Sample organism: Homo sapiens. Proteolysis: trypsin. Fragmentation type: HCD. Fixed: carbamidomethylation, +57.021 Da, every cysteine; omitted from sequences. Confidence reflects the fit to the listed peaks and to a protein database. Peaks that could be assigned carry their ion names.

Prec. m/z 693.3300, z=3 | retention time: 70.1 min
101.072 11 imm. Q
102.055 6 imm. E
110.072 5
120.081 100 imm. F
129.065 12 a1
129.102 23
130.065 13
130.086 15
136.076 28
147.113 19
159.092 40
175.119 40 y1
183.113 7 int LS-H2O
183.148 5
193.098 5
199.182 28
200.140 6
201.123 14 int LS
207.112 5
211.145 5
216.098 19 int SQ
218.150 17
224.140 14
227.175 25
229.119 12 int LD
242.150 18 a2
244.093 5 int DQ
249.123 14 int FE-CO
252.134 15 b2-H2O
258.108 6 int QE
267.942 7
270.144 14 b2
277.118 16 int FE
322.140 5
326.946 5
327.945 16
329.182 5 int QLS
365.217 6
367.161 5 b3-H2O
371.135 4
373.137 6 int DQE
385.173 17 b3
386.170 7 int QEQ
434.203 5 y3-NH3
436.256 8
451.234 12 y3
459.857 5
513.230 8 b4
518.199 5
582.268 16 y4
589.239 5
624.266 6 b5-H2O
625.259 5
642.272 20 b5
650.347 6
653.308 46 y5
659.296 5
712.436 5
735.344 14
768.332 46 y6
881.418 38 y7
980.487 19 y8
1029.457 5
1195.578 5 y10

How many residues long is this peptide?
Residues: 17.

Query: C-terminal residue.
Arginine, R.

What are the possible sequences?
[Acetyl]-NLDQEQLSQVLDAMFER
ID confidence: strong
Not ruled out: none